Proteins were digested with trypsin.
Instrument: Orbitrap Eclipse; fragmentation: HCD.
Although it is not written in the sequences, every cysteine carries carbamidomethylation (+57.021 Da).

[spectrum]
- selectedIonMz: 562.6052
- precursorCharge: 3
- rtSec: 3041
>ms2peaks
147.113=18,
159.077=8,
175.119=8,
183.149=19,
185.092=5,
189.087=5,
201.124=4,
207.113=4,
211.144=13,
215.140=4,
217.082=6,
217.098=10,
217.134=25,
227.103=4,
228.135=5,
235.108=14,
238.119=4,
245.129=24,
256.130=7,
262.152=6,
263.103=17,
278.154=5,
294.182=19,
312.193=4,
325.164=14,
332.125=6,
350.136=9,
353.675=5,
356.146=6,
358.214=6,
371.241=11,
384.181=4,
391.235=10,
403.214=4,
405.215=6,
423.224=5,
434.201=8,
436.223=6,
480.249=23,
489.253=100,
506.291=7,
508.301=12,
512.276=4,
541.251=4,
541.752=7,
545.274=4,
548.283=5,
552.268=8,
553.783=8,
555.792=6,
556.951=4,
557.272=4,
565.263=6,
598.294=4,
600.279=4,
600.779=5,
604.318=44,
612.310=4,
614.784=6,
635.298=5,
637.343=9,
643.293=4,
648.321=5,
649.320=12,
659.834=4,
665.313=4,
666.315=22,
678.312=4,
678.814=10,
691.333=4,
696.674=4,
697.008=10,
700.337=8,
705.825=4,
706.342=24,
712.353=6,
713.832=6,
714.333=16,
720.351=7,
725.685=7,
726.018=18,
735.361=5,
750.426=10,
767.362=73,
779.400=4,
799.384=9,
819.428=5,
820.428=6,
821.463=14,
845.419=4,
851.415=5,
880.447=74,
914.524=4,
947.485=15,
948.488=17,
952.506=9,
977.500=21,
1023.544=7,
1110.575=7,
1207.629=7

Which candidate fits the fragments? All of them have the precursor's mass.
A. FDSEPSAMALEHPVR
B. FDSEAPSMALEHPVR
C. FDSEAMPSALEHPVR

The answer is FDSEPSAMALEHPVR, option A.

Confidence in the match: confident
Ions assigned:
175.119	y1
235.108	a2
263.103	b2
332.125	b3-H2O
350.136	b3
371.241	y3
508.301	y4
512.276	y9^2
555.792	y10^2
604.318	y11^2
637.343	y5
659.834	y12-H2O^2
712.353	y13^2
750.426	y6
821.463	y7
952.506	y8
1023.544	y9
1110.575	y10
1207.629	y11
Looks chimeric with: ASFNHFDKDHVGALGPEEFK (4+, m/z 562.02): y1 147.113, b2 159.077, y2 294.182, y3 423.224, y4 552.268, y5 649.320, y6 706.342, y7 819.428, y9 947.485